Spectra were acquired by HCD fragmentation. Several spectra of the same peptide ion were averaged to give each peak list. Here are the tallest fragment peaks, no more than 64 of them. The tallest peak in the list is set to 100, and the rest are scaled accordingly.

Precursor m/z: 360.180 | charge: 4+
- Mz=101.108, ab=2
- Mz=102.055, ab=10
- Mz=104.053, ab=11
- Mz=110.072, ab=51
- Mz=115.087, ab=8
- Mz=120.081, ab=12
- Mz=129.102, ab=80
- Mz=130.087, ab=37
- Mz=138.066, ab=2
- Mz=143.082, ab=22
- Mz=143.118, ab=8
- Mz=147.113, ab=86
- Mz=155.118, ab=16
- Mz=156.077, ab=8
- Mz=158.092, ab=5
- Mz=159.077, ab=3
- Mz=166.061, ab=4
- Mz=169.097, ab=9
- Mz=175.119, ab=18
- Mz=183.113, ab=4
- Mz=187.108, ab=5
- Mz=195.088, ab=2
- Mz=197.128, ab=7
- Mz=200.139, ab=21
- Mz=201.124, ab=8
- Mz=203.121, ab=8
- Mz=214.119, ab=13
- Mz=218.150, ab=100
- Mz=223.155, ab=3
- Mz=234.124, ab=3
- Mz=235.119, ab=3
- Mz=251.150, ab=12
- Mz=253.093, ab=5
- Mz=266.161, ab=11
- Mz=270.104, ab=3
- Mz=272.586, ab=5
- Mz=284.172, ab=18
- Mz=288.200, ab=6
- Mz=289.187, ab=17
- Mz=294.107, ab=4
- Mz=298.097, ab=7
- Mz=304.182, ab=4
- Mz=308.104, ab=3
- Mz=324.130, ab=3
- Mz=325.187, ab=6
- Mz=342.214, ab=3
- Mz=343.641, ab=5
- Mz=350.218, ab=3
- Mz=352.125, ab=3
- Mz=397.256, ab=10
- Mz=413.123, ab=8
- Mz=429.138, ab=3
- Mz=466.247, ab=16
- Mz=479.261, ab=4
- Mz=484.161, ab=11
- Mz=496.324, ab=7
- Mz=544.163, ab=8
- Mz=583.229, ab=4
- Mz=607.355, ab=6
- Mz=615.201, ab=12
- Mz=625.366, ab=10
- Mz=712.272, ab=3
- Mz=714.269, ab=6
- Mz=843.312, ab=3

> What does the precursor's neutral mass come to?
With 1.00728 as the proton mass, (m/z − 1.00728) × 4 = 1436.691 Da.

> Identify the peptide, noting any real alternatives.
1. VMC[Carbamidomethyl]HDAVEVLHK | 0.99

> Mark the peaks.
| m/z | ion |
|---|---|
| 101.108 | Imm-K |
| 102.055 | Imm-E |
| 104.053 | Imm-M |
| 110.072 | Imm-H |
| 129.102 | y1-H2O |
| 130.087 | y1-NH3 |
| 147.113 | y1 |
| 203.121 | a2 |
| 266.161 | y2-H2O |
| 284.172 | y2 |
| 324.130 | HDA internal |
| 350.218 | VLH internal |
| 397.256 | y3 |
| 413.123 | C[Carbamidomethyl]HD internal |
| 429.138 | MC[Carbamidomethyl]H internal |
| 479.261 | EVLH internal |
| 484.161 | C[Carbamidomethyl]HDA internal |
| 496.324 | y4 |
| 544.163 | MC[Carbamidomethyl]HD internal |
| 607.355 | y5-H2O |
| 625.366 | y5 |
| 714.269 | b6 |